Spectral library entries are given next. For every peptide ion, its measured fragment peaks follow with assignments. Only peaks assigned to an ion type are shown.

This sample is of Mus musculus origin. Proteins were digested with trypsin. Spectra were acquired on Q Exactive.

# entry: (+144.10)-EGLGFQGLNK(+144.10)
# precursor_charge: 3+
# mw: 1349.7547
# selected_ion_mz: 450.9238
# m/z (Th)  rel_int  label
101.0710  79  Q immonium
102.0550  62  E immonium
120.0810  1000  F immonium
145.1080  308  whole tag
246.1570  71  a1
274.1520  99  b1
291.2150  956  y1
303.1780  182  a2
331.1730  107  b2
388.2310  214  y2-NH3
405.2580  497  y2
416.2630  236  a3
444.2580  270  b3
501.2790  924  b4
518.3430  83  y3
575.3640  270  y4
620.3530  226  a5
648.3480  179  b5
686.3960  72  y5-NH3
833.4230  66  b7
Probability correct: 99%

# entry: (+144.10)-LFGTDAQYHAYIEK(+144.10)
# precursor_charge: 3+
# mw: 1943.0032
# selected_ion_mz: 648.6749
# m/z (Th)  rel_int  label
101.0710  72  Q immonium
110.0710  1000  H immonium
120.0810  104  F immonium
136.0760  591  Y immonium
145.1080  345  whole tag
181.1080  84  HA-CO internal
200.1030  71  AQ internal
209.1030  210  HA internal
230.1980  94  a1
235.1070  58  AY internal
258.1930  175  b1
273.1350  103  YH-CO internal
291.2150  739  y1
301.1300  137  YH internal
372.1670  169  YHA internal
402.2470  233  y2-H2O
405.2620  78  b2
420.2580  589  y2
452.7540  152  y6++
462.2840  75  b3
533.3420  485  y3
545.3210  83  b4-H2O
563.3320  88  b4
589.2890  107  b9++
624.8100  70  b10++
660.3450  51  b5-H2O
678.3580  793  b5
696.4060  720  y4
749.3950  408  b6
767.4420  774  y5
843.9200  53  y13++
849.4600  81  a7
877.4540  670  b7
904.5020  281  y6
1012.5220  76  a8
1040.5179  234  b8
1067.5630  93  y7
Probability correct: 99%

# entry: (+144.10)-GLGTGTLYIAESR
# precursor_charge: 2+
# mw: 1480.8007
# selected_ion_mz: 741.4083
# m/z (Th)  rel_int  label
136.0760  248  Y immonium
145.1090  902  whole tag
158.0920  236  y1-NH3
174.1350  235  a1
175.1190  1000  y1
202.1300  446  b1
262.1510  510  y2
287.2200  289  a2
315.2150  164  b2
372.2360  211  b3
455.2730  162  b4-H2O
462.2290  142  y4
613.3430  185  b6-H2O
631.3530  922  b6
738.3790  153  y6
744.4320  267  b7
851.4590  135  y7
907.5010  192  b8
1009.5340  277  y9
1110.5790  172  y10
1167.5990  383  y11
1280.6851  127  y12
Probability correct: 99%